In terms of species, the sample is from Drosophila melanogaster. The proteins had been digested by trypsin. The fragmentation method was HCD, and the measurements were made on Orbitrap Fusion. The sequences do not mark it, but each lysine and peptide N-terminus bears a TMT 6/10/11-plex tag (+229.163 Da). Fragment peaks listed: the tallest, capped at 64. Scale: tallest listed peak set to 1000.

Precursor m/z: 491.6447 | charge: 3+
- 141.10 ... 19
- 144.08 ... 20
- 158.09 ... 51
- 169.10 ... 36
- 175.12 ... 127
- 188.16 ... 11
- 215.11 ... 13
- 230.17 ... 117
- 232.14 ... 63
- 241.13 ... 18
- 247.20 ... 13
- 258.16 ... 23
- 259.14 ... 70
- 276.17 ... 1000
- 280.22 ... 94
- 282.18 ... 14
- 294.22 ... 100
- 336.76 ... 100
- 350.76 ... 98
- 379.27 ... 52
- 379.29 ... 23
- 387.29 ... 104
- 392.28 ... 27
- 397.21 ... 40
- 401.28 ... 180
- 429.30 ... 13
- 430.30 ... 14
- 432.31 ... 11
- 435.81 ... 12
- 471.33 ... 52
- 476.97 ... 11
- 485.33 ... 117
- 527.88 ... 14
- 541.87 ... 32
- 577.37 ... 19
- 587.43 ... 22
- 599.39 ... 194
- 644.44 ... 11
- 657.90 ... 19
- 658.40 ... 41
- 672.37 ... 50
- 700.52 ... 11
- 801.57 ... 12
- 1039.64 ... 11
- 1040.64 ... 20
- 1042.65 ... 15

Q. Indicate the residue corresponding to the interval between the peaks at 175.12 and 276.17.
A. Between the peaks lies a gap of 101.05, matching threonine (T), for which the residue mass is 101.05.

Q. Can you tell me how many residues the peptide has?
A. It contains 9 residues.

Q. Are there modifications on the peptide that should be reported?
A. No.

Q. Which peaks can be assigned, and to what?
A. 175.12: y1 +R | 276.17: y2 +T | 672.37: y6 | 587.43: b1 +K | 294.22: b1^2 | 700.52: b2 +L | 350.76: b2^2 | 801.57: b3 +T | 401.28: b3^2 | 485.33: b5^2 +PA | 541.87: b6^2 +L | 599.39: b7^2 +D | 158.09: y1-17 | 258.16: y2-18 | 259.14: y2-17 | 392.28: b3-18^2 | 141.10: int(PA-28) | 169.10: int(PA) | 282.18: int(PAL) | 397.21: int(PALD) | 230.17: cleaved tag

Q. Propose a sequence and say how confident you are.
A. KLTPALDTR (prob. 99%)

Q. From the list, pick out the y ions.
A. y1, y2 and y6.

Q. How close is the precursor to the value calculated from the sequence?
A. Referenced to the computed m/z of 491.6449, the error is -0.4 ppm.

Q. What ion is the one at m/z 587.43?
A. At m/z 587.43 the ion is b1, which denotes the first residue (K), charge 1+.